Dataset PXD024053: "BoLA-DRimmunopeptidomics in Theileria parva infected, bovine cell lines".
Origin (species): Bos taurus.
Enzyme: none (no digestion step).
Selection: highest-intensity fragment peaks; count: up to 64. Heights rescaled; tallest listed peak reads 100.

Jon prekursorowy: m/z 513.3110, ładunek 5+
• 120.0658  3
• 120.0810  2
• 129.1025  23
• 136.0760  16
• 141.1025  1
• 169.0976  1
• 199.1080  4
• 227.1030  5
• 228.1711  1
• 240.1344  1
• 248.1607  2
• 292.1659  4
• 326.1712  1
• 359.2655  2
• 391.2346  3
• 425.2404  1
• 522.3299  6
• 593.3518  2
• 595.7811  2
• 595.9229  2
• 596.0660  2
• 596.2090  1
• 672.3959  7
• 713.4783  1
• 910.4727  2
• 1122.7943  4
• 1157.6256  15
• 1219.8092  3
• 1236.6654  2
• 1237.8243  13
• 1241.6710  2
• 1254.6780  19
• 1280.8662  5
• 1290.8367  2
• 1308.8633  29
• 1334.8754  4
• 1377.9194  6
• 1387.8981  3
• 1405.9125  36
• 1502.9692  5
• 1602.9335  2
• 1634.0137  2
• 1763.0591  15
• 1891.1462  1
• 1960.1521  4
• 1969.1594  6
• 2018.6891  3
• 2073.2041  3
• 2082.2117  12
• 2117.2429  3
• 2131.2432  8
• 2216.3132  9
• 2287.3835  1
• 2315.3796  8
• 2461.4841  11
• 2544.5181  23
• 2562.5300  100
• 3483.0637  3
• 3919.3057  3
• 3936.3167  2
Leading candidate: LKRLRKAKKDAPPMEKPEVVKT, probability 98%
Modifications: none
Chemical formula: C114H204N34O30S
Mass error: -0.7 ppm
Matched intensity: 63%
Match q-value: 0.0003
Source protein: Small ribosomal subunit protein uS19 (RPS15, Q56K10)
Residues: 57-78
Precursor neutral mass: 2561.519 Da
Fragment assignments: y1 120.0658, y2 248.1607, internal-PEV 326.1712, internal-PEVV 425.2404, y6 672.3959, b9 1122.7943, y10 1157.6256, b10-H2O 1219.8092, y11-H2O 1236.6654, b10 1237.8243, y11 1254.6780, a11 1280.8662, b11 1308.8633, a12 1377.9194, b12-H2O 1387.8981, b12 1405.9125, b13 1502.9692, b14 1634.0137, b15 1763.0591, b16 1891.1462, b18 2117.2429, b19 2216.3132, a20 2287.3835, b20 2315.3796, p 2562.5300